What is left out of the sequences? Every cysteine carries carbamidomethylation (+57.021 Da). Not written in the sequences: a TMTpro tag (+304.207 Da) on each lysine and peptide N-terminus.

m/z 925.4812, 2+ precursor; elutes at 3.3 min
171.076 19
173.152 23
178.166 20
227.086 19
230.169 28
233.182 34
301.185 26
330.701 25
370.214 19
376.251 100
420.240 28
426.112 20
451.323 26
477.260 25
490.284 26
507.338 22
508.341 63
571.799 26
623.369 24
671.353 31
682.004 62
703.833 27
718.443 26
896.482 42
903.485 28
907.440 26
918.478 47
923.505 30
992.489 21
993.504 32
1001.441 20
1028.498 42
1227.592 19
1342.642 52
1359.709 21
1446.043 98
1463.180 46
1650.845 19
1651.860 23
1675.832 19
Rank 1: CAYEVTQAN[Deamidated]GK - high
Calculated monoisotopic mass: 1848.9537 Da; Precursor error: -3.2 ppm; Bond coverage: 5 of 10; Protein: Syntaxin-binding protein 1 (STXBP1, P61764); Protein's organism: Homo sapiens; Precursor neutral mass: 1848.948 Da
Identified fragments: y1 451.32; y2 508.34; y3 623.37; a3 671.35; y6 923.51; b6 1028.50; b8 1227.59; b9 1342.64

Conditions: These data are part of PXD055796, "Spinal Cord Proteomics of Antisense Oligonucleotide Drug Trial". organism=Homo sapiens. The protein sample was treated with trypsin for digestion. Which instrument and fragmentation? Orbitrap Astral and HCD.